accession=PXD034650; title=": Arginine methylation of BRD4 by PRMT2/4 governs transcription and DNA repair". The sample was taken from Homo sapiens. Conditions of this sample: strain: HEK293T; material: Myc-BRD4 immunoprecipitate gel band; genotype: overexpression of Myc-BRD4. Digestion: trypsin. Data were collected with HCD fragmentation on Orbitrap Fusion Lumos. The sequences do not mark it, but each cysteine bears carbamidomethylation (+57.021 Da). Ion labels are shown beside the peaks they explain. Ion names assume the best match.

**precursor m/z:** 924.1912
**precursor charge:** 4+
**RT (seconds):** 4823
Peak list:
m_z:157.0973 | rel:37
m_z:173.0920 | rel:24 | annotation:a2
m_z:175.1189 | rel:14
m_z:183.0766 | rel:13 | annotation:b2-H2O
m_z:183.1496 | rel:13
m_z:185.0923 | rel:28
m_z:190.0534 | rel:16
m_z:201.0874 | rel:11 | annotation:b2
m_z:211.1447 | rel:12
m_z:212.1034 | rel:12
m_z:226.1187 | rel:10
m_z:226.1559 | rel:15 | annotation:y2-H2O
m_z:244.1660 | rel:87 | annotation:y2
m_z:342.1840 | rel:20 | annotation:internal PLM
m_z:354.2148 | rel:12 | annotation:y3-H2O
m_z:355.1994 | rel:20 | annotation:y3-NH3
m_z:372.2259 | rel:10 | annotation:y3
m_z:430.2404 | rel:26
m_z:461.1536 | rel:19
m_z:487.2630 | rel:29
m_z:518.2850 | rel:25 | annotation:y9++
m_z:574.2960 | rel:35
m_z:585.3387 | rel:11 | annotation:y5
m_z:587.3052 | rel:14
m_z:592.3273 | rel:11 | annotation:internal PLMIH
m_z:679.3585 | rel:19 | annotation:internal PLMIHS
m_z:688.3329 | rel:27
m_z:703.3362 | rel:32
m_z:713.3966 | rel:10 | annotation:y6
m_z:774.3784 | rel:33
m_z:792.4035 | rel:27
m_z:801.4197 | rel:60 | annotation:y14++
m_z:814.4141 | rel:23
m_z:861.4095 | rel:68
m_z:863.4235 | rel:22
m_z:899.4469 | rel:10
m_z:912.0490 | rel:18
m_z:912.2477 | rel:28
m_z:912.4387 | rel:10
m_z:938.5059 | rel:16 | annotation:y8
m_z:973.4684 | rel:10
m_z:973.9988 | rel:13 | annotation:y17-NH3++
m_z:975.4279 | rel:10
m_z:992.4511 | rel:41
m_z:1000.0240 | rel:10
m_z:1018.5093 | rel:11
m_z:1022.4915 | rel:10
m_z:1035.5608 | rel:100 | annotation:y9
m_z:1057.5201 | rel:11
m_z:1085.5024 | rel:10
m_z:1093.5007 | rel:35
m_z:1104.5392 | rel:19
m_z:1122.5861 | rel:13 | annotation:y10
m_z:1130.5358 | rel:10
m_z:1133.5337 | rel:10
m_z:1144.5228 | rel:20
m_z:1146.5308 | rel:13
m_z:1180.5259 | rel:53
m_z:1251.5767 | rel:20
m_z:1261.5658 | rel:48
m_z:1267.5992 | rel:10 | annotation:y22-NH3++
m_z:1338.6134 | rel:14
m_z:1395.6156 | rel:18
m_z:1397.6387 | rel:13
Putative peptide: EAPS(ph)PLMIHSPQM(ox)SQFQSLTHQSPPQQNVQPK
Estimated probability: 30%
Not ruled out: EAPSPLMIHS(ph)PQM(ox)SQFQSLTHQSPPQQNVQPK (prob. 20%); EAPSPLMIHSPQM(ox)SQFQS(ph)LTHQSPPQQNVQPK (prob. 10%); EAPSPLM(ox)IHSPQMSQFQS(ph)LTHQSPPQQNVQPK (prob. 10%)
The doubt is over which residue is modified.
Precursor neutral mass: 3692.736 Da